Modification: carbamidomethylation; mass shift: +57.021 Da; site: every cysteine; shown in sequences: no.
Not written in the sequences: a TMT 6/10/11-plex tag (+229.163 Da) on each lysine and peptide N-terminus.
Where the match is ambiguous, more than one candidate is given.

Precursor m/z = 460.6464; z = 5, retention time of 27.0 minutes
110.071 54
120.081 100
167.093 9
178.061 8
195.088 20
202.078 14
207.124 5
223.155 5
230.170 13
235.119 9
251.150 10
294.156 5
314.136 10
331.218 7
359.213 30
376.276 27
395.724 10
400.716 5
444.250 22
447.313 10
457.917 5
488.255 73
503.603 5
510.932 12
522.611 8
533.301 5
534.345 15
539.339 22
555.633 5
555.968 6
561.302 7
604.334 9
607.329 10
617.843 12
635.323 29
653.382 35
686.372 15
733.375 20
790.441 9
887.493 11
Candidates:
1) EEFVGHHLSFPHNYK [firm, 99%]
Modified residues: only the fixed ones
Chemical formula: C102[13C]8H157N25[15N]2O27
Share of listed intensity explained: 84%
Backbone bonds with an ion: 13 of 14
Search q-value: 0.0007
Protein match: 4-alpha-glucanotransferase (EU348_19770, A0A411DSE1)
Location: 68-82
Measured neutral mass: 2298.196 Da
Labelled peaks: y1 at 376.276 | y2 at 539.339 | y3 at 653.382 | y4 at 790.441 | y4^2 at 395.724 | y5 at 887.493 | y5^2 at 444.250 | y7^2 at 561.302 | y8^2 at 617.843 | y9^2 at 686.372 | y9^3 at 457.917 | y10^3 at 503.603 | y11^3 at 522.611 | y12^3 at 555.633 | b1 at 359.213 | b2 at 488.255 | b3 at 635.323 | a1 at 331.218 | a3 at 607.329 | internal GH-CO at 167.093 | internal GH at 195.088 | internal PH-CO at 207.124 | internal HL-CO at 223.155 | internal PH at 235.119 | internal HL at 251.150 | internal VGH at 294.156 | imm. H at 110.071 | imm. F at 120.081 | cleaved tag at 230.170 | y12^3+i at 555.968

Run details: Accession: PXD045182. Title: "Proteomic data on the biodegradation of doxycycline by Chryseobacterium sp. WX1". Sample source (organism): Chryseobacterium sp. P567. Recorded for this sample: strain: WX1; material: cells; time: 24 h; medium: doxycycline degradation medium. The digest was prepared with trypsin. Acquisition details: instrument Orbitrap Exploris 480, fragmentation HCD.